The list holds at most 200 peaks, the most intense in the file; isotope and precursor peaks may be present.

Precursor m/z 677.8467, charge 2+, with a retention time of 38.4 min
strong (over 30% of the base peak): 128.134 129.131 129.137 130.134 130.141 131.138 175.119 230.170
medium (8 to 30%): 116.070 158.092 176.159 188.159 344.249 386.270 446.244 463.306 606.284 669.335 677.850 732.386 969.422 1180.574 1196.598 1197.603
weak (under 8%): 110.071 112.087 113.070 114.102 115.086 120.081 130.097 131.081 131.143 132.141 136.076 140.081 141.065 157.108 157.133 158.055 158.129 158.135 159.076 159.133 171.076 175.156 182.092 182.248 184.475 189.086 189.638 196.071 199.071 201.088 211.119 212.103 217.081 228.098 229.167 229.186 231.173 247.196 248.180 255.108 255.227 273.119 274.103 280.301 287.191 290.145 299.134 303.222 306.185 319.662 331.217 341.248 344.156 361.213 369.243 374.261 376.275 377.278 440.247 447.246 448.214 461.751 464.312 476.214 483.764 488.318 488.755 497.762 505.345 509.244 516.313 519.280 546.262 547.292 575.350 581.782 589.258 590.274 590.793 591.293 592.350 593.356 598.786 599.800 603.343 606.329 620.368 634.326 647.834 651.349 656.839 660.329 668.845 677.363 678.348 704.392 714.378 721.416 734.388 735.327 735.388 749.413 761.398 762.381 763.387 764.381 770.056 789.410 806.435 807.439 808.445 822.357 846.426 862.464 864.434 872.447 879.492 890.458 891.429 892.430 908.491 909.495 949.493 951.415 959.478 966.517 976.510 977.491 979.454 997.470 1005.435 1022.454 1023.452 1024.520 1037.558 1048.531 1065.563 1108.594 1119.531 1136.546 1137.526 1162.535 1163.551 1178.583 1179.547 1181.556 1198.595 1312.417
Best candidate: [TMT6plex]-RFSEGTSADR 0.99
Mods: a TMT 6/10/11-plex tag on the N-terminus
Theoretical neutral mass: 1353.6840 Da
Bond coverage: 9 of 9
Source protein: 26S proteasome regulatory subunit 10B (PSMC6, P62333)
Protein's organism: Homo sapiens
Measured neutral mass: 1353.679 Da
Order not fixed by the main ion series: none
Annotated peaks: imm. R-NH3 at 112.087; imm. F at 120.081; reporter ion at 128.134; reporter ion at 129.131; reporter ion at 129.137; reporter ion at 130.134; reporter ion at 130.141; reporter ion at 131.138; reporter ion at 131.143; reporter ion M+1 at 132.141; y1-H2O at 157.108; y1-NH3 at 158.092; y1 at 175.119; intact tag at 230.170; intact tag M+1 at 231.173; y2-NH3 at 273.119; SEG internal at 274.103; y2 at 290.145; y3-NH3 at 344.156; b1 at 386.270; y4 at 448.214; y9-H2O^2 at 476.214; b7-H2O^2 at 488.755; b7^2 at 497.762; a2 at 505.345; b2-NH3 at 516.313; b9-H2O^2 at 581.782; y6-NH3 at 589.258; b9^2 at 590.793; b9^2 M+1 at 591.293; b3-NH3 at 603.343; y6 at 606.284; b3 at 620.368; p-H2O^2 at 668.845; p-NH3^2 at 669.335; p^2 at 677.850; p^2 M+1 at 678.348; a4 at 721.416; b4-NH3 at 732.386; y7 at 735.327; b4 at 749.413; b5-NH3 at 789.410; b5 at 806.435; y8 at 822.357; b6-NH3 at 890.458; y9-H2O at 951.415; y9 at 969.422; b7-H2O at 976.510; b7-NH3 at 977.491; b8-NH3 at 1048.531; b9-NH3 at 1163.551; b9 at 1180.574
Probable co-eluting peptide: [TMT6plex]-TDTSQESK[TMT6plex], charge 2, m/z 677.37; its peaks: y1 at 376.275; b2 at 446.244; y2 at 463.306; b3 at 547.292; y3 at 592.350; b4 at 634.326; b5 at 762.381; y5 at 807.439; b6 at 891.429; y6 at 908.491

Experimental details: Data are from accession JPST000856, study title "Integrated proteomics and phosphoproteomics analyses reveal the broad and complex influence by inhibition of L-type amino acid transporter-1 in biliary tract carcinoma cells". The sample is from Homo sapiens. Recorded for this sample: strain: KKU-100; material: biliary tract cancer cells; extract: whole proteome. Protease used: trypsin. The instrument used was Q Exactive.